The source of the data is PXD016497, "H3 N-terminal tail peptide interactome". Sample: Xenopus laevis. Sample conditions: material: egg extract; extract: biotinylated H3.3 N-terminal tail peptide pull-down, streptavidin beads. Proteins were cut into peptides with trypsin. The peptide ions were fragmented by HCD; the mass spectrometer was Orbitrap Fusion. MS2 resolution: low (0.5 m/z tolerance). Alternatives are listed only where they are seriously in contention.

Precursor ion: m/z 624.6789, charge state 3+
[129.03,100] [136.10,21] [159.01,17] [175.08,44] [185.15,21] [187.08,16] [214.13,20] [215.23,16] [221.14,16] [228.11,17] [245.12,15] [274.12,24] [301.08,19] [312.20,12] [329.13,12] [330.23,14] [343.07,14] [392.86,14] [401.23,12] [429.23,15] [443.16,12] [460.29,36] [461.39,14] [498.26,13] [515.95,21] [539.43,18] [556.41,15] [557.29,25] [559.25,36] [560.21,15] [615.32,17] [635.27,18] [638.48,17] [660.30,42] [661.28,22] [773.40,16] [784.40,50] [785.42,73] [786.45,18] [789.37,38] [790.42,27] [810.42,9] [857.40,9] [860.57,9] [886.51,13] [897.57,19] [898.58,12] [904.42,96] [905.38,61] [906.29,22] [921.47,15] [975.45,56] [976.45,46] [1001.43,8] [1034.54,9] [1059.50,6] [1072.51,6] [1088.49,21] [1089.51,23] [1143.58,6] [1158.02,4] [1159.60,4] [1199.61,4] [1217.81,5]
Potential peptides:
* VKDLTVQIADETVWVR: secure
Modifications: none; Elemental formula: C84H138N22O26; Monoisotopic mass: 1871.0153 Da; Error: -0.2 ppm; Share of listed intensity explained: 49%; Backbone bonds with an ion: 13 of 15; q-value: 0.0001; Precursor neutral mass: 1871.015 Da
Fragment annotation: {"904.42": "y7", "905.38": "y7 isotope", "975.45": "y8", "784.40": "b7", "175.08": "y1", "660.30": "y5", "789.37": "y6", "460.29": "y3", "559.25": "y4", "557.29": "b5", "274.12": "y2", "661.28": "y5 isotope", "1088.49": "y9", "897.57": "b8", "228.11": "b2", "159.01": "imm. W", "560.21": "y4 isotope", "392.86": "b7 2+", "343.07": "b3", "461.39": "y3 isotope", "329.13": "b6 2+", "898.58": "b8 isotope", "443.16": "y3-NH3", "1199.61": "y10-NH3"}